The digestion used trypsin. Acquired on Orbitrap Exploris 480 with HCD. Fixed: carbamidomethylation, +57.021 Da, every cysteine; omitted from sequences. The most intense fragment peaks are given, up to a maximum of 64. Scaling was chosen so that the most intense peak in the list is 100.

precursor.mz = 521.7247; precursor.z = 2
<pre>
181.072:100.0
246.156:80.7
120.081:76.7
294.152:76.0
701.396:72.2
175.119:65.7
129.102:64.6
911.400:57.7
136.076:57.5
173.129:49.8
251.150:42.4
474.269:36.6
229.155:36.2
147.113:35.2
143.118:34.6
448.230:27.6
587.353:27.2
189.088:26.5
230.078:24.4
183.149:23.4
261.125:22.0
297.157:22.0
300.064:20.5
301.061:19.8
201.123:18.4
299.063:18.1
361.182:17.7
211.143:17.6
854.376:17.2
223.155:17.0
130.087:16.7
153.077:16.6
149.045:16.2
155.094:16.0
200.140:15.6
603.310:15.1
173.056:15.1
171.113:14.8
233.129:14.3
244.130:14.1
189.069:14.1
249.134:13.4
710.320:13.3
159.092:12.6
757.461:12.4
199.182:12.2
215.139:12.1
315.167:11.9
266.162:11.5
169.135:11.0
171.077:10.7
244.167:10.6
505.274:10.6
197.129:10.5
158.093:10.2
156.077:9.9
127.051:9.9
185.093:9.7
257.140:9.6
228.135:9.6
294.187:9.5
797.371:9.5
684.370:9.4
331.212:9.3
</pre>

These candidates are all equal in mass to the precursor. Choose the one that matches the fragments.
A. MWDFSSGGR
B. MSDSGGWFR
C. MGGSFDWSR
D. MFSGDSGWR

Select C (MGGSFDWSR). Matches (b and y ions) = 2 for A, 2 for B, 7 for C and 2 for D.

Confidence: 99%
Peak identities: 120.081 = Imm-F, 158.093 = y1-NH3+, 159.092 = Imm-W, 175.119 = y1+, 189.069 = b2+, 448.230 = y3+, 710.320 = y5+, 797.371 = y6+, 854.376 = y7+, 911.400 = y8+